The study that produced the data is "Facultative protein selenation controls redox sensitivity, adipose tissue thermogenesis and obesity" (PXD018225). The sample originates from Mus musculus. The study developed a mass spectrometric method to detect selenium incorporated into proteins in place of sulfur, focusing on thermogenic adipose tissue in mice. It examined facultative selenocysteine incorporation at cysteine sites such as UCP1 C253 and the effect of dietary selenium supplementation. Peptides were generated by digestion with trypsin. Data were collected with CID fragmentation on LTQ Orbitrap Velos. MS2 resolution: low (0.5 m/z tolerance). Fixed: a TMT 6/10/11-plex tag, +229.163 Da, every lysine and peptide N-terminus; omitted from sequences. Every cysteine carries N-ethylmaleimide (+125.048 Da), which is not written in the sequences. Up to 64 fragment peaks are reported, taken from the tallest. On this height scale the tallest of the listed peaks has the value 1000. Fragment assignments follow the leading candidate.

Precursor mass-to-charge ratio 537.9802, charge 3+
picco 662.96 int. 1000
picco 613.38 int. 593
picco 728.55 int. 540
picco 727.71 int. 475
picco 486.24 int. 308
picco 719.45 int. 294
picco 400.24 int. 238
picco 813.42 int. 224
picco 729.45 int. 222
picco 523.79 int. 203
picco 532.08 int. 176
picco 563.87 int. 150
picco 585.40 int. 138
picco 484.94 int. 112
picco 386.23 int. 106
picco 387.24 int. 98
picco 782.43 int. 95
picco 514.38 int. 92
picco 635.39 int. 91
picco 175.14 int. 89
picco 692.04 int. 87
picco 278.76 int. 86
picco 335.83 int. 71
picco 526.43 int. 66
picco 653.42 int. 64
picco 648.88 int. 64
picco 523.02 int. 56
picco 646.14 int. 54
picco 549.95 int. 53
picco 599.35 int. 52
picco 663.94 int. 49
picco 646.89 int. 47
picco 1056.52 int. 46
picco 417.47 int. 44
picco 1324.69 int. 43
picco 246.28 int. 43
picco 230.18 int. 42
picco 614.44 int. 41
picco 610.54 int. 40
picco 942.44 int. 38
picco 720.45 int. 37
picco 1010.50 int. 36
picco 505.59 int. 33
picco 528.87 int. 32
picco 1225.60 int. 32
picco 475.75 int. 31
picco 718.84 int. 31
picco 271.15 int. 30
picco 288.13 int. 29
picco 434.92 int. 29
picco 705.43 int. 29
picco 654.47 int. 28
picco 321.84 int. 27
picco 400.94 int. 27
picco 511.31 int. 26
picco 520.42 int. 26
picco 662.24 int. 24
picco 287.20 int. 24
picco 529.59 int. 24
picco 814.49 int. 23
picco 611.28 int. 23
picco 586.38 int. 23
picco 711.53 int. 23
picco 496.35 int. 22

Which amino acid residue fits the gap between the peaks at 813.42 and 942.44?
It works out to 129.02, which fits glutamate (E) (residue mass 129.04).

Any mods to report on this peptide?
No.

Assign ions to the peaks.
175.14 -> y1, 271.15 -> y2-NH3, 278.76 -> b3 2+, 288.13 -> y2, 335.83 -> b4 2+, 387.24 -> y3, 400.24 -> b2 or b5 2+, 486.24 -> y4, 514.38 -> b6 2+, 528.87 -> y8 2+, 532.08 -> p-H2O 3+, 563.87 -> b7 2+, 585.40 -> y5, 586.38 -> y5 iso1, 613.38 -> b8 2+, 635.39 -> y10 2+, 653.42 -> b4-NH3, 654.47 -> b4-NH3 iso1, 662.96 -> b9 2+, 719.45 -> b10 2+, 782.43 -> b5-NH3, 813.42 -> y6, 814.49 -> y6 iso1, 942.44 -> y7, 1010.50 -> b6-NH3, 1056.52 -> y8, 1225.60 -> b8, 1324.69 -> b9

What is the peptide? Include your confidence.
IGRNECVVVIR
Reliability: firm, 99%
Other candidates: n/a

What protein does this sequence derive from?
Eukaryotic translation initiation factor 2 subunit 1 (Eif2s1, Q6ZWX6), residues 65 to 75.

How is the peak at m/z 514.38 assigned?
The peak at m/z 514.38 comes from b6 2+, that is, the first 6 residues (IGRNEC), charge 2+.

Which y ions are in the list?
y1, y2, y3, y4, y5, y6, y7, y8 and y10.